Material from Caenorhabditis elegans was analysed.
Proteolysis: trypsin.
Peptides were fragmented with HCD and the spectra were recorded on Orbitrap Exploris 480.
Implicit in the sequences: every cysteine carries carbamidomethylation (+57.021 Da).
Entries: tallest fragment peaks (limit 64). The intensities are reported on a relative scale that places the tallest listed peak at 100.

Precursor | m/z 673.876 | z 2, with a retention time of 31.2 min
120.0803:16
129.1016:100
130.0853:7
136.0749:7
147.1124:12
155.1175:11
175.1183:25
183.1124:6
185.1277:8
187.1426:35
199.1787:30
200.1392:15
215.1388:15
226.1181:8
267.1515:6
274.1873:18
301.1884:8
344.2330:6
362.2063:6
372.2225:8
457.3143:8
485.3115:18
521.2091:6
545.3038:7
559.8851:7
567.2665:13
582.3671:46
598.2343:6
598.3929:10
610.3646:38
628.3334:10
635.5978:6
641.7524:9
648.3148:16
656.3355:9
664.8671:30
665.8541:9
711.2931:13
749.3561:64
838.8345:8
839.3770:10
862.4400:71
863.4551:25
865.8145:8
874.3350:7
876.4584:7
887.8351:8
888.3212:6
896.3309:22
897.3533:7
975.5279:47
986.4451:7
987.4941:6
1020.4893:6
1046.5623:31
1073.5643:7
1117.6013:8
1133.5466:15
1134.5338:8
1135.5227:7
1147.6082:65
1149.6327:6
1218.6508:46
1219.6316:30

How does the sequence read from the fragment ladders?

The precursor has m/z 673.876 and charge 2+, which gives a neutral mass of 1345.737 Da.

y ions read from the C-terminal end; the starting point is water plus a proton (19.018):
y1 175.1183: +156.1005 = R
y2 274.1873: +99.0690 = V
y? 648.3148: +374.1275 = a gap of unknown composition
y? 749.3561: +101.0413 = T
y? 862.4400: +113.0839 = L/I
y? 975.5279: +113.0879 = L/I
y? 1046.5623: +71.0344 = A
y? 1147.6082: +101.0459 = T
y? 1218.6508: +71.0426 = A
Remainder from the last y ion to MH+: 128.09 = K

b ions read from the N-terminal end; the starting point is a proton (1.007):
b2 200.1392: +199.1319 = possibly A + K
b3 301.1884: +101.0492 = T
b4 372.2225: +71.0341 = A
b5 485.3115: +113.0890 = L/I
b6 598.3929: +113.0814 = L/I
b? 1073.5643: +475.1714 = a gap of unknown composition
Gap between the last b ion and the whole peptide (MH+, less water): 255.17 = possibly R + V

Sequence with mass gaps: KATALLT[gap 374.1275]VR. Any L could be I.

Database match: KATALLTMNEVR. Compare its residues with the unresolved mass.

374.1275 Da is MNE, whose residues add up to 374.126.
Calculated mass 1345.739 Da; observed 1345.737 Da.

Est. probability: 99%
Peak labels:
mz,ion
175.1183,y1
183.1124,b2-NH3
185.1277,internal AL
187.1426,internal LT-CO
200.1392,b2
215.1388,internal LT
274.1873,y2
301.1884,b3
372.2225,b4
457.3143,a5
485.3115,b5
598.3929,b6
648.3148,y5
664.8671,parent-H2O 2+
749.3561,y6
862.4400,y7
975.5279,y8
1046.5623,y9
1073.5643,b10
1147.6082,y10
1218.6508,y11